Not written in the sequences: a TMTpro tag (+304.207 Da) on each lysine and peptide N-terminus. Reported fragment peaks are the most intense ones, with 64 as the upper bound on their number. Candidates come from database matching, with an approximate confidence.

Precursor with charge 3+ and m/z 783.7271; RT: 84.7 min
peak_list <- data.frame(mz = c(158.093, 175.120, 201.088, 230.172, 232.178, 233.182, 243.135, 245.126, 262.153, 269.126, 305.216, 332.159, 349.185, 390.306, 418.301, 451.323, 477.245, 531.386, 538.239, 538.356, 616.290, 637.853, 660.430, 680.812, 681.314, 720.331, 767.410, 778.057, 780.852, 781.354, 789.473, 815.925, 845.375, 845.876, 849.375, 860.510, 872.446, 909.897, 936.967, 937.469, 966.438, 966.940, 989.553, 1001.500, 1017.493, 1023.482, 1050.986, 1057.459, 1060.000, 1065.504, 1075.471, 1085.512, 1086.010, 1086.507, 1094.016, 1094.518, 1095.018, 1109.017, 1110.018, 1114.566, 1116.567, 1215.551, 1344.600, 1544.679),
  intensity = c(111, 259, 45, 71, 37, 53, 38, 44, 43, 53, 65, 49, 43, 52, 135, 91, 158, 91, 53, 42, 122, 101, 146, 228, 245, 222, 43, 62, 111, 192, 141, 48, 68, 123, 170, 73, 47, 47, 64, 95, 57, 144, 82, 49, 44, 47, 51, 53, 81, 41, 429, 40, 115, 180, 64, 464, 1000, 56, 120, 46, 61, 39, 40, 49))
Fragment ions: 1075.471 (y10) | 175.120 (y1) | 681.314 (y12++ isotope) | 680.812 (y12++) | 720.331 (y7) | 781.354 (y14++ isotope) | 849.375 (y8) | 477.245 (y4) | 660.430 (b3) | 789.473 (b4) | 418.301 (b1) | 845.876 (y15++ isotope) | 616.290 (y11++) | 158.093 (y1-NH3) | 780.852 (y14++) | 637.853 (b8++) | 937.469 (b14++ isotope) | 531.386 (b2) | 989.553 (b6) | 860.510 (b5) | 845.375 (y15++) | 305.216 (cleaved tag) | 936.967 (b14++) | 778.057 (precursor-NH3+++) | 966.438 (y17++) | 538.239 (y10++) | 1057.459 (y10-H2O) | 390.306 (a1) | 332.159 (y6++) | 909.897 (y16++) | 872.446 (b13++) | 201.088 (internal EA) | 245.126 (y2-NH3) | 262.153 (y2) | 349.185 (y3) | 243.135 (internal LE)
Possible identities:
1. LLEEAEERPEEGGEQSSR	99%
Modified residues: only the fixed ones
Elemental formula: C90[13C]7H158N26[15N]2O39
Cleavages seen: 16 of 17
From protein: A-kinase anchor protein 9 (Akap9, Q70FJ1)
Species: Mus musculus
Precursor neutral mass: 2348.159 Da

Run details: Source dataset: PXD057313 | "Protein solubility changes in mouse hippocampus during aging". The analysed material came from Mus musculus. The peptides come from proteins digested with trypsin. Fragment spectra were generated by HCD and measured on Orbitrap Exploris 480.